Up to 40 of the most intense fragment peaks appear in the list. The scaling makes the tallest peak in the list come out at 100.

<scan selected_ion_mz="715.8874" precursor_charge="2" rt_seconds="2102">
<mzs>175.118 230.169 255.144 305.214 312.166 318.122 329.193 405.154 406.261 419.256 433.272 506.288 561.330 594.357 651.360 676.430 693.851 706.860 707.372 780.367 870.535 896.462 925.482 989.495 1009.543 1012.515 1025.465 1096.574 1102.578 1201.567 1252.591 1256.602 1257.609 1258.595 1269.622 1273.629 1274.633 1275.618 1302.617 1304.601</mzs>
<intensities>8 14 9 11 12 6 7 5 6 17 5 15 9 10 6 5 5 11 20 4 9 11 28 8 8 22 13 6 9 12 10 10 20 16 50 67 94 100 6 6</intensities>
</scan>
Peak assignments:
175.118 → y1
329.193 → y3
925.482 → y10
1012.515 → y11
419.256 → b1
506.288 → b2
989.495 → b8
1102.578 → b9
255.144 → y2-NH3
312.166 → y3-NH3
707.372 → precursor-NH3++
305.214 → cleaved tag
Top hit: [TMTpro]-NSPGNGSALGPR [high]
Mods: a TMTpro tag on the N-terminus | Formula: C53[13C]7H100N18[15N]2O20 | Share of listed intensity explained: 24% | Bond coverage: 5 of 11 | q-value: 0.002 | From protein: TRAF2 and NCK-interacting protein kinase (TNIK, Q9UKE5) | Location: 687-698

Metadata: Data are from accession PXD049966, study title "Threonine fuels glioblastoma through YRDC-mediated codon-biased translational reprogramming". Origin (species): Homo sapiens. Conditions of this sample: strain: GSC456; material: glioblastoma stem cells; health: glioblastoma; fraction: 04. Digestion enzyme: trypsin. Acquisition details: instrument Orbitrap Fusion Lumos, fragmentation HCD.